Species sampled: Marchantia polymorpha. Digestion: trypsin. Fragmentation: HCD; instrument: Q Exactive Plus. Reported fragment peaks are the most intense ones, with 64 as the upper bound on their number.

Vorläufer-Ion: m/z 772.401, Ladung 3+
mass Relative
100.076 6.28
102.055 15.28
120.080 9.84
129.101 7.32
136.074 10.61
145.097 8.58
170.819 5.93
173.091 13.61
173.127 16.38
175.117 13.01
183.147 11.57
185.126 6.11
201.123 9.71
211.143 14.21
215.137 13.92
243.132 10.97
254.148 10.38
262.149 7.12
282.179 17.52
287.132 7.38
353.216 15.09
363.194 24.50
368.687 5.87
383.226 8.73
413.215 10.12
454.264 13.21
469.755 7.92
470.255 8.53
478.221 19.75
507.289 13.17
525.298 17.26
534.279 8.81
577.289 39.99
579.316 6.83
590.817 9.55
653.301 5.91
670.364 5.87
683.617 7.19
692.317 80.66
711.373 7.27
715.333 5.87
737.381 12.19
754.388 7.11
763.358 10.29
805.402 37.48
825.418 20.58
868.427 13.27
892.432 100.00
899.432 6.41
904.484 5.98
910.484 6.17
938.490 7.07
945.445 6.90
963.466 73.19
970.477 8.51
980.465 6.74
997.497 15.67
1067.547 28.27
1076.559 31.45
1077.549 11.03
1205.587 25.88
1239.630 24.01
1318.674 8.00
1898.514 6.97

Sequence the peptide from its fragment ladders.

Charge 3+ and m/z 772.401 put the neutral mass of the precursor at 2314.181 Da.

y series | from C-terminus | start H2O + H+ (19.018):
y1 175.117: +156.099 = R
y2 262.149: +87.032 = S
y3 363.194: +101.045 = T
y4 478.221: +115.027 = D
y5 577.289: +99.068 = V
y6 692.317: +115.028 = D
y7 805.402: +113.085 = L/I
y8 892.432: +87.030 = S
y9 963.466: +71.034 = A
y10 1076.559: +113.093 = L/I
y11 1205.587: +129.028 = E
y12 1318.674: +113.087 = L/I
Step from the final y ion to the whole peptide (MH+): 996.51 = a gap, not read here

b ladder (N-terminus first), start = proton (1.007):
b2 173.091: +172.084 = possibly A + T
b4 383.226: +210.135 = possibly L/I + P
b5 454.264: +71.038 = A
b6 525.298: +71.034 = A
b7 711.373: +186.075 = W
b 997.497: +286.124 = a gap, not read here
b 1239.630: +242.133 = possibly E + L/I, or K + N

Result: (172.084 Da)(210.135 Da)AAW(286.124 Da)LELASLDVDTSR, incomplete where a mass is shown. Leu and Ile weigh the same, so both are written L.

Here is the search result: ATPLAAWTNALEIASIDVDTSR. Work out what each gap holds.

AT weighs 172.085, for the gap of 172.084.
PL weighs 210.137, for the gap of 210.135.
TNA weighs 286.128, for the gap of 286.124.
Whole peptide: calculated 2314.180 Da, measured 2314.181.

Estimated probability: 0.99
Fragment assignments: {"892.432": "y8", "692.317": "y6", "963.466": "y9", "577.289": "y5", "805.402": "y7", "1076.559": "y10", "1205.587": "y11", "363.194": "y3", "1239.630": "b12", "478.221": "y4", "282.179": "internal-PLA", "525.298": "b6", "173.127": "internal-SI-CO", "997.497": "b10", "102.055": "Imm-E", "353.216": "internal-PLAA", "211.143": "internal-PL", "215.137": "internal-LE-CO", "173.091": "b2", "454.264": "b5", "507.289": "b6-H2O", "175.117": "y1", "183.147": "internal-PL-CO", "243.132": "internal-LE", "201.123": "internal-SI", "383.226": "b4", "145.097": "a2", "1318.674": "y12", "287.132": "internal-TNA", "711.373": "b7", "262.149": "y2", "945.445": "y9-H2O", "980.465": "b10-NH3", "185.126": "internal-LA"}